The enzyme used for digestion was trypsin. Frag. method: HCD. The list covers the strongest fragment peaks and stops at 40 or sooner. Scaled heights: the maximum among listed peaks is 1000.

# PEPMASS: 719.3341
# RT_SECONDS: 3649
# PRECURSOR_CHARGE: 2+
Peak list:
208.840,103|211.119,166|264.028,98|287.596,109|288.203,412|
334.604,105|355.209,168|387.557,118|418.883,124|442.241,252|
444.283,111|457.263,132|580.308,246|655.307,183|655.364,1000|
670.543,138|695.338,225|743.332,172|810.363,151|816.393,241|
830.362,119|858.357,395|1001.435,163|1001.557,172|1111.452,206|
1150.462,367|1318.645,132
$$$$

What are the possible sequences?
ARVDADDDYEIR (prob. 0.99)

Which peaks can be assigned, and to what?
211.119 → b2-NH3
288.203 → y2
442.241 → b4
580.308 → y4
695.338 → y5
743.332 → b7
810.363 → y6
830.362 → a8
858.357 → b8
1111.452 → y9
1150.462 → b10

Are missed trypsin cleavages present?
1 missed: after R2.

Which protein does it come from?
Uncharacterized protein (CT1217, Q8KD38), residues 24 to 35.